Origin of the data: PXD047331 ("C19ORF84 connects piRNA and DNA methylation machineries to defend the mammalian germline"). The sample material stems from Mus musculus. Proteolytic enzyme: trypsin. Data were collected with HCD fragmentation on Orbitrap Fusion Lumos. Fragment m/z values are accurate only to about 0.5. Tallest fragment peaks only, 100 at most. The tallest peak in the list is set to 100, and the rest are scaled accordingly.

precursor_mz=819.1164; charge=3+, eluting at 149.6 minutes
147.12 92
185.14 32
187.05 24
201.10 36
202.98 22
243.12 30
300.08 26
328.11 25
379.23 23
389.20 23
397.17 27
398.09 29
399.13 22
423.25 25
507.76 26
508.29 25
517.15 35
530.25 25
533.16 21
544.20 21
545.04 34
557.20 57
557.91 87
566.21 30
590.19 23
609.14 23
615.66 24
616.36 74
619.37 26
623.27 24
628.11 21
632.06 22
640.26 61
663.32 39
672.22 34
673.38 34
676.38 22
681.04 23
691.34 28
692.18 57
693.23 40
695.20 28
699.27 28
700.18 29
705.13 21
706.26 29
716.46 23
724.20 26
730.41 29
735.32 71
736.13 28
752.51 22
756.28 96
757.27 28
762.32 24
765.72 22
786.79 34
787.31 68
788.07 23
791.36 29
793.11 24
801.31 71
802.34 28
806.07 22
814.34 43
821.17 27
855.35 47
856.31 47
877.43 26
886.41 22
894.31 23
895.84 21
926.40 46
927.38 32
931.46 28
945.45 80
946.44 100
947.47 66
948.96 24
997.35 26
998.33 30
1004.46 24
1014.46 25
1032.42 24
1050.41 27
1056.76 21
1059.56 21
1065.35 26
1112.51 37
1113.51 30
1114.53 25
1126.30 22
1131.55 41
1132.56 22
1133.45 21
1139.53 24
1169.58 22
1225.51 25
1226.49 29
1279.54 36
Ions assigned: 147.12 is y1 +K, 423.25 is y3 +M[Oxidation]E, 699.27 is y5 +YI, 756.28 is y6 +G, 855.35 is y7 +V, 926.40 is y8 +A, 997.35 is y9 +A, 1112.51 is y10 +D, 1225.51 is y11 +L, 185.14 is b2 +AL, 735.32 is b7, 931.46 is b9 +PV, 1032.42 is b10 +T, 1131.55 is b11 +V, 566.21 is b11++, 616.36 is b12++ +V, 672.22 is b13++ +L, 801.31 is b16++ +DAA, 814.34 is b8-H2O, 1014.46 is b10-H2O, 663.32 is y12++ or b13-H2O++, 736.13 is b7 isotope, 757.27 is y6 isotope, 927.38 is y8 isotope, 1113.51 is y10 isotope, 1132.56 is b11 isotope
Match: ALSHLNVPVTVVLDAAVGYIM[Oxidation]EK (prob. 0.99)
Modifications: oxidation on M21
Molecular formula: C111H183N27O33S
Calculated mass: 2454.3192 Da
Precursor error: +3.3 ppm
Matched intensity: 32%
Protein's organism: Mus musculus
Order not fixed by the main ion series: A1-L2, S3-V7, P8-V9, Y19-I20, M21-E22